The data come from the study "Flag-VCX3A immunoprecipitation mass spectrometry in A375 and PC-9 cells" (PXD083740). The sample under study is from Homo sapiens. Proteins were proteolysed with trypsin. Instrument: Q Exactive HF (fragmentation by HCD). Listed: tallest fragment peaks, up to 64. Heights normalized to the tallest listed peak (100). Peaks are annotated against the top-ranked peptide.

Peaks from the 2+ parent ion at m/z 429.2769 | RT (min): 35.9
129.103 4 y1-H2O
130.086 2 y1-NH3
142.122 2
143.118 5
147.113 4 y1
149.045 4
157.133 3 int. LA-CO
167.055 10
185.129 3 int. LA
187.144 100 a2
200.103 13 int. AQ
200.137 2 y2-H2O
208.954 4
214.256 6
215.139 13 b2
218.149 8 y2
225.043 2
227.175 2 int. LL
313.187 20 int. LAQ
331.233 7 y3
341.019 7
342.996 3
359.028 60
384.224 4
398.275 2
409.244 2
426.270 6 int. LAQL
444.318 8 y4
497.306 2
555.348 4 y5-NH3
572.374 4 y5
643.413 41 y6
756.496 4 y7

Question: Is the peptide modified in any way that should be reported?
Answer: No modification to report.

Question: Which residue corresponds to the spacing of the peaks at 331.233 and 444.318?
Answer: The gap equals 113.085 and corresponds to leucine or isoleucine (L/I), which has a residue mass of 113.084.

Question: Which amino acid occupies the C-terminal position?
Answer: Lysine (K).

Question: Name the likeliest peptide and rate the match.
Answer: TLAQLLAK
Estimated confidence: high, 99%

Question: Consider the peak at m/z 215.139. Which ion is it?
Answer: That peak, m/z 215.139, is b2: the first 2 residues (TL), charge 1+.